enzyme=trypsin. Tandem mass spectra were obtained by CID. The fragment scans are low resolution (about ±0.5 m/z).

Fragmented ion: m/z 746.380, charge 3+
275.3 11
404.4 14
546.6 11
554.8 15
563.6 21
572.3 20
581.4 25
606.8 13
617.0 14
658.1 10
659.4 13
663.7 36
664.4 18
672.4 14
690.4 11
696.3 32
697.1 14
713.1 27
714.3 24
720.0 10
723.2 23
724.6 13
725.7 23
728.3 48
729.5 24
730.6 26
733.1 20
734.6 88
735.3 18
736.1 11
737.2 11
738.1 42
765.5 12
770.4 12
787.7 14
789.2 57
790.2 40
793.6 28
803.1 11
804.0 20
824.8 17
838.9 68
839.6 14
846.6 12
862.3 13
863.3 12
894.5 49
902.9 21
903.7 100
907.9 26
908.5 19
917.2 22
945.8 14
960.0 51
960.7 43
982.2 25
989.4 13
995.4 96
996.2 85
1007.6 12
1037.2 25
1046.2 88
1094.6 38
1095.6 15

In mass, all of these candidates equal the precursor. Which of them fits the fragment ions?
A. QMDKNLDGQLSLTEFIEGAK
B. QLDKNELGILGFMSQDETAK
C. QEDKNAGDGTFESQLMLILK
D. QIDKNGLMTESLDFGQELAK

(A)

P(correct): 0.99
Matched peaks: 275.3 -> y3 | 404.4 -> y4 | 572.3 -> b10^2 | 664.4 -> y6 | 672.4 -> b12^2 | 723.2 -> b13^2 | 730.6 -> b6 | 787.7 -> b14^2 | 793.6 -> y7 | 894.5 -> y8 | 982.2 -> b17^2 | 1007.6 -> y9 | 1037.2 -> b19-18^2 | 1046.2 -> b19^2 | 1094.6 -> y10 | 1095.6 -> y10 13C